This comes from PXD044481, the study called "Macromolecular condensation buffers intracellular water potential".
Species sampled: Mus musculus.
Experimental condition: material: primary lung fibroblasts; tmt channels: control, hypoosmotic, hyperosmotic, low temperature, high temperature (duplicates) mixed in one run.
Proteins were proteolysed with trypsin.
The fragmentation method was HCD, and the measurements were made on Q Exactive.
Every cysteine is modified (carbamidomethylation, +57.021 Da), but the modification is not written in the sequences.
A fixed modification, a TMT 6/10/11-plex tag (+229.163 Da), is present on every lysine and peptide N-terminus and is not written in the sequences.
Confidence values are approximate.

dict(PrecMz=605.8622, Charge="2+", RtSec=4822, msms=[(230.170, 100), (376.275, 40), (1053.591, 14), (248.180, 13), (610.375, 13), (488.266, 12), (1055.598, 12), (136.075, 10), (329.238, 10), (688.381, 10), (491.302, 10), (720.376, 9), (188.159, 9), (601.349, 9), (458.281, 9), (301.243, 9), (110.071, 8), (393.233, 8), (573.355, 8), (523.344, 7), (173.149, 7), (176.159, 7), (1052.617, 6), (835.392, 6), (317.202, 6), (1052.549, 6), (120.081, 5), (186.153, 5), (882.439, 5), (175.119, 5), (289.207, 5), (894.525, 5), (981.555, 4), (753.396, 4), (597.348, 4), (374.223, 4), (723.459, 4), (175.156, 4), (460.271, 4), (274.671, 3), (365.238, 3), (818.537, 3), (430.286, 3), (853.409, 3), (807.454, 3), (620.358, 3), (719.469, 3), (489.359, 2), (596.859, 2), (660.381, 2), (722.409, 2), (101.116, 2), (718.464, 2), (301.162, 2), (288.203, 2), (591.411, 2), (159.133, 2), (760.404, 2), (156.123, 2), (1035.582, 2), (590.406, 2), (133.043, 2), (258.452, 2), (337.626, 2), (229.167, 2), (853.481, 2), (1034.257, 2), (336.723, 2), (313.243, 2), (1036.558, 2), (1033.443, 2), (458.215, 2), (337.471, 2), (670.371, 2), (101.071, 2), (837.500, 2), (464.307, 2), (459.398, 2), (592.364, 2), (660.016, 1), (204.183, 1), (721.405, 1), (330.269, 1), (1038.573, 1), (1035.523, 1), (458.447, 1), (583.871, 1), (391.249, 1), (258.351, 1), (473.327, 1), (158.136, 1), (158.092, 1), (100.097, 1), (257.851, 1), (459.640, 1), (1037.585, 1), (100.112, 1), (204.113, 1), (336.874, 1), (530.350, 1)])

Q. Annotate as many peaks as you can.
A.
m/z 376.275: y1 +K
m/z 523.344: y2 +F
m/z 610.375: y3 +S
m/z 723.459: y4 +L
m/z 837.500: y5 +N
m/z 894.525: y6 +G
m/z 317.202: b1 +S
m/z 374.223: b2 +G
m/z 488.266: b3 +N
m/z 601.349: b4 +L
m/z 688.381: b5 +S
m/z 592.364: y3-18
m/z 670.371: b5-18
m/z 289.207: a1
m/z 460.271: a3
m/z 573.355: a4
m/z 596.859: prec-18^2+
m/z 597.348: prec-17^2+
m/z 120.081: Imm-F
m/z 230.170: intact tag

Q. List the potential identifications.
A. SGNLSFK, secure

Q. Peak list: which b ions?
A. b1, b2, b3, b4 and b5.

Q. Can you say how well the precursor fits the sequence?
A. Calculation gives m/z 605.8634, hence an error of -2.0 ppm.

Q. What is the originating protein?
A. Glucosamine-6-phosphate deaminase 2 (Gnpda2, Q9CRC9), residues 58 to 64.